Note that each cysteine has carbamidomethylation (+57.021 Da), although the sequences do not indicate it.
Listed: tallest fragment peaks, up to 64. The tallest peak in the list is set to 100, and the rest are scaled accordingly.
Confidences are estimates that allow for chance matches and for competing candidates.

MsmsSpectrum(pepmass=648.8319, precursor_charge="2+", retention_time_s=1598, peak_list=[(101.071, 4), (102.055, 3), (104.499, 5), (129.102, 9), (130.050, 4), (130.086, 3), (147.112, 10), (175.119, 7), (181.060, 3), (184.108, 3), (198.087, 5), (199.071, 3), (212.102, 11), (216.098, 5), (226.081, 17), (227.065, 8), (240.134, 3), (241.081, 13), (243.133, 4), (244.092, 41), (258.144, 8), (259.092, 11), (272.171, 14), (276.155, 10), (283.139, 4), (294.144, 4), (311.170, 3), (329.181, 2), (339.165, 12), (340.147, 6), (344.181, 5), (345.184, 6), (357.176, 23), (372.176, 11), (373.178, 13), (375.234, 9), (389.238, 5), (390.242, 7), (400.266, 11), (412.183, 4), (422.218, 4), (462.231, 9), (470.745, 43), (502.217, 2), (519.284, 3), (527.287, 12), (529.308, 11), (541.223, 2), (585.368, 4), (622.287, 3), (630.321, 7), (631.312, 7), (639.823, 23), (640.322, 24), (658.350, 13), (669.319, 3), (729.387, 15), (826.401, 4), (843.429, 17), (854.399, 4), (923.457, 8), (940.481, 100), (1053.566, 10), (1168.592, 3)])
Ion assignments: 101.071 (a1), 102.055 (imm E), 175.119 (y1), 184.108 (int(PN-CO)), 212.102 (int(PN)), 216.098 (a2), 226.081 (b2-H2O), 227.065 (b2-NH3), 240.134 (int(EK-H2O)), 241.081 (int(EE-H2O)), 244.092 (b2), 258.144 (int(EK)), 259.092 (int(EE)), 272.171 (y2), 283.139 (int(PNA)), 329.181 (a3), 339.165 (b3-H2O), 340.147 (b3-NH3), 357.176 (b3), 400.266 (y3), 412.183 (int(PNAE)), 422.218 (y7(2+)), 462.231 (y8-NH3(2+)), 470.745 (y8(2+)), 527.287 (y9(2+)), 529.308 (y4), 541.223 (int(PNAEE)), 622.287 (b6-NH3), 639.823 (precursor-H2O(2+)), 640.322 (precursor-NH3(2+)), 658.350 (y5), 669.319 (int(PNAEEK)), 729.387 (y6), 826.401 (y7-NH3), 843.429 (y7), 923.457 (y8-NH3), 940.481 (y8), 1053.566 (y9), 1168.592 (y10)
Top hit: QDLPNAEEKPR
Estimated confidence: confident, 99%
Modifications: none
Explained intensity: 78%
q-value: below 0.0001
Source protein: Heat shock protein 105 kDa (Hsph1, Q61699)
Location: 186-196
Protein's organism: Mus musculus
Order not shown by the fragments: none

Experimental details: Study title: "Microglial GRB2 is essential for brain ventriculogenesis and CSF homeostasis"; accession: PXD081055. Sample origin: Mus musculus. The sample: material: whole brain; genotype: microglia-specific Grb2 knockout (Cx3cr1-Cre Grb2 fl/fl); health: hydrocephalus. The sample was digested using trypsin. The spectra come from Q Exactive Plus, and fragmentation was by HCD.